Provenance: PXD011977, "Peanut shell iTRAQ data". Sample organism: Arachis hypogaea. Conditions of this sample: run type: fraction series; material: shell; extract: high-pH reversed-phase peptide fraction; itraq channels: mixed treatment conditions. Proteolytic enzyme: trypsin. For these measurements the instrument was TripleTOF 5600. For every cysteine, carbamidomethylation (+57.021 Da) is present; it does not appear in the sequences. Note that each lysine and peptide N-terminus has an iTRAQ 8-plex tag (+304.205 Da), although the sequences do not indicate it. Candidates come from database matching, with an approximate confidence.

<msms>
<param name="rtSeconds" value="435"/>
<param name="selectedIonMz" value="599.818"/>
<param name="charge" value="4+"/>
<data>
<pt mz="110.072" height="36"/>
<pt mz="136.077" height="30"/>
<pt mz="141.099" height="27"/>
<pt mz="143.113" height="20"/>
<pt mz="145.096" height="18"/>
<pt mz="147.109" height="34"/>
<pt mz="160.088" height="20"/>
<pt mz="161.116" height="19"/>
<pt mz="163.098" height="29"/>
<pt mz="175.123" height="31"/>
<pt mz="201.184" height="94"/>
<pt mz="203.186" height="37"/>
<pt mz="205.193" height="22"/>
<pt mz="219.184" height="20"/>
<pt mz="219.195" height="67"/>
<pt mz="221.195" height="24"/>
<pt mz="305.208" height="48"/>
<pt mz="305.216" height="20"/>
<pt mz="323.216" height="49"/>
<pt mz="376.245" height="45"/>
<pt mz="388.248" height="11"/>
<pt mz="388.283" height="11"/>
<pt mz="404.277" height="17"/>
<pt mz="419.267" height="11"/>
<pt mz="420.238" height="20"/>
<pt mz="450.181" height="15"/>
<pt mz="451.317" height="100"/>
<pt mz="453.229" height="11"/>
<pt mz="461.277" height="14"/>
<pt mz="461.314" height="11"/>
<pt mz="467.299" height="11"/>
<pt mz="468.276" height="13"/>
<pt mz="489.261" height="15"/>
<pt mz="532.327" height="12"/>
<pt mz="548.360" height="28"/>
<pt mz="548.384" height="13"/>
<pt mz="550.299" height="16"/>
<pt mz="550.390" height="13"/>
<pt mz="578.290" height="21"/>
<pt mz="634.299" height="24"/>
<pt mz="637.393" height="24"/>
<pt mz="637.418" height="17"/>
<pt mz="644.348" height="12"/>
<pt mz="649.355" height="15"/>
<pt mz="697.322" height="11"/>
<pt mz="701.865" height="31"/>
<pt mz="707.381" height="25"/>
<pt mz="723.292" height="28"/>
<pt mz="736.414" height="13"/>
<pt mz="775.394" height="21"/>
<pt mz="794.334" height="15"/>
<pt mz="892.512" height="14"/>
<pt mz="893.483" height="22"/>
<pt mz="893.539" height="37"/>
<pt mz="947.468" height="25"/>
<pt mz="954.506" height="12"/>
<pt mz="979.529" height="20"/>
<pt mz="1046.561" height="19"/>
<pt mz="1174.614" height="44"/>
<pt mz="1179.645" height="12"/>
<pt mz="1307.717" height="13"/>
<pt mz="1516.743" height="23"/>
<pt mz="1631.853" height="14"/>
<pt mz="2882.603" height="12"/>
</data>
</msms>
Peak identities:
y1 +K 451.32
y2 +V 550.39
y3 +S 637.42
b5 947.47
b6 +V 1046.56
b7 +Q 1174.61
b8 2+ +L 644.35
b9 2+ +D 701.87
b10 +N 1516.74
y6-NH3 2+ 489.26
Assignment: NNREEVQLDNNESVK
Confidence in the match: high
Close rivals: none found
Mods: only the fixed ones
Calculated monoisotopic mass: 2395.2553 Da
Cleavages seen: 9 of 14
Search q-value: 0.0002
Observed mass: 2395.243 Da
Residues the ladder does not order: N1-E5, N11-E12